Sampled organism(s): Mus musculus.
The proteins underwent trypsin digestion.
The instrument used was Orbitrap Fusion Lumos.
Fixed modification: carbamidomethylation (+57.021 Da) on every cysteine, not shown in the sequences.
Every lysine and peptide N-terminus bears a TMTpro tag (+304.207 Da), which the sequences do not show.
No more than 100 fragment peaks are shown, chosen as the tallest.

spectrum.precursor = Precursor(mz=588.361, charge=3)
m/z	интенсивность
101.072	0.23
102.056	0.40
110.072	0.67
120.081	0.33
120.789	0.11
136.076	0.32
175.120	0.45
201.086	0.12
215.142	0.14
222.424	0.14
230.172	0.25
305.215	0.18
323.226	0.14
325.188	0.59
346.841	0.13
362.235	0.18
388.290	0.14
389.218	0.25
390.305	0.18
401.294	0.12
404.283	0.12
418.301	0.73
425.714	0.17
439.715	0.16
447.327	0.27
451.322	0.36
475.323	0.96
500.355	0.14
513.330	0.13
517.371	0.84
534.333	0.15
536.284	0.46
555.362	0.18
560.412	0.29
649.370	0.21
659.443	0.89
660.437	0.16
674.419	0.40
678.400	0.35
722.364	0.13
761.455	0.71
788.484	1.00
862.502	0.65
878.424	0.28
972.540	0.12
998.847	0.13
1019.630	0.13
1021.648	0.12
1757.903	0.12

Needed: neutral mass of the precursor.
The value is 1762.061 Da, the product of (m/z − 1.00728) and 3.

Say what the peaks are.
b(5) (788.484) | b(4) (659.443) | b(2) (517.371) | b(1) (418.301) | y(7) (761.455) | y(8) (862.502) | y(1) (175.120) | y(6) (674.419) | imm. E (102.056) | a(3) (560.412) | whole tag (305.215) | a(1) (390.305) | LT internal (215.142) | y(4) (500.355) | y(3) (401.294) | AE internal (201.086)

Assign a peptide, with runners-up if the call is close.
LVAAELTSSSVLIR
Reliability: 99%

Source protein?
Leucine-rich repeat and fibronectin type III domain-containing protein 1 (Lrfn1, Q2WF71), residues 428 to 441.

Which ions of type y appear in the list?
y1, y3, y4, y6, y7 and y8.

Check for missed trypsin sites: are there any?
No site was missed.

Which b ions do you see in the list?
b1, b2, b4 and b5.